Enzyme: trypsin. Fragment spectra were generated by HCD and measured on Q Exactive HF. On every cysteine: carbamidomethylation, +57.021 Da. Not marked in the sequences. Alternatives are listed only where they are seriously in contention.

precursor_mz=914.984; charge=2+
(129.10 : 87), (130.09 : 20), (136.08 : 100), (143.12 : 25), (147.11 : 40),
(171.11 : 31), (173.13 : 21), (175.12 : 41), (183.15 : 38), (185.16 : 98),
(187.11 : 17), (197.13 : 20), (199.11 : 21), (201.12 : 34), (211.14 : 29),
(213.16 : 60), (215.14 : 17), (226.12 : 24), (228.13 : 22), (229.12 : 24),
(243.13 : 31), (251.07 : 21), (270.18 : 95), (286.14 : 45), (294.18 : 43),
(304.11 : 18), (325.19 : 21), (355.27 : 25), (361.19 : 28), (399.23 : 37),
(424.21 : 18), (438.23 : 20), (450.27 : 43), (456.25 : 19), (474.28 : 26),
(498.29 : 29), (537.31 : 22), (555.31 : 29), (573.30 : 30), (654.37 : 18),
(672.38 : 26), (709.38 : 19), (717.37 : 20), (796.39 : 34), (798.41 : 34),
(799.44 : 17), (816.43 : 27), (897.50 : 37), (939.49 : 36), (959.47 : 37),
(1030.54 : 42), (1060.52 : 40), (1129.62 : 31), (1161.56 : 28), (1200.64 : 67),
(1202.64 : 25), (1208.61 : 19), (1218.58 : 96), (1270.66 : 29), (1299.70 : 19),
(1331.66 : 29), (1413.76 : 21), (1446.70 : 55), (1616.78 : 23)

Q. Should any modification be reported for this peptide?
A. Nope.

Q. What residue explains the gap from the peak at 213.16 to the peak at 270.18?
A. A residue mass of 57.02, that of glycine (G), matches the observed gap of 57.02.

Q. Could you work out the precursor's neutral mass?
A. Multiplying (m/z − 1.00728) by 2 gives a neutral mass of 1827.953 Da.

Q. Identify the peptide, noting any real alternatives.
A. VIGIDLGTTYSCVGVFK - 99%

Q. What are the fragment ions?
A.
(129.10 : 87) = y1-H2O+, (130.09 : 20) = y1-NH3+, (136.08 : 100) = immonium Y, (143.12 : 25) = int IG-CO, (147.11 : 40) = y1+,
(171.11 : 31) = int IG, (173.13 : 21) = ?, (175.12 : 41) = ?, (183.15 : 38) = ?, (185.16 : 98) = a2+,
(187.11 : 17) = ?, (197.13 : 20) = ?, (199.11 : 21) = ?, (201.12 : 34) = int ID-CO, (211.14 : 29) = ?,
(213.16 : 60) = b2+, (215.14 : 17) = ?, (226.12 : 24) = ?, (228.13 : 22) = ?, (229.12 : 24) = int ID,
(243.13 : 31) = ?, (251.07 : 21) = ?, (270.18 : 95) = b3+, (286.14 : 45) = int GID, (294.18 : 43) = y2+,
(304.11 : 18) = ?, (325.19 : 21) = ?, (355.27 : 25) = ?, (361.19 : 28) = ?, (399.23 : 37) = int IGID,
(424.21 : 18) = ?, (438.23 : 20) = ?, (450.27 : 43) = y4+, (456.25 : 19) = ?, (474.28 : 26) = ?,
(498.29 : 29) = b5+, (537.31 : 22) = ?, (555.31 : 29) = ?, (573.30 : 30) = ?, (654.37 : 18) = ?,
(672.38 : 26) = ?, (709.38 : 19) = y6+, (717.37 : 20) = ?, (796.39 : 34) = y7+, (798.41 : 34) = ?,
(799.44 : 17) = ?, (816.43 : 27) = ?, (897.50 : 37) = ?, (939.49 : 36) = ?, (959.47 : 37) = y8+,
(1030.54 : 42) = ?, (1060.52 : 40) = y9+, (1129.62 : 31) = ?, (1161.56 : 28) = y10+, (1200.64 : 67) = ?,
(1202.64 : 25) = ?, (1208.61 : 19) = ?, (1218.58 : 96) = y11+, (1270.66 : 29) = ?, (1299.70 : 19) = ?,
(1331.66 : 29) = y12+, (1413.76 : 21) = ?, (1446.70 : 55) = y13+, (1616.78 : 23) = y15+

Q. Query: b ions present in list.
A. b2, b3 and b5.

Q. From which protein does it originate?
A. Endoplasmic reticulum chaperone BIP (Q5FB18, Pocillopora damicornis), residues 38 to 54 (shared; other genes: 2).

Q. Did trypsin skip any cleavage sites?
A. The peptide contains none.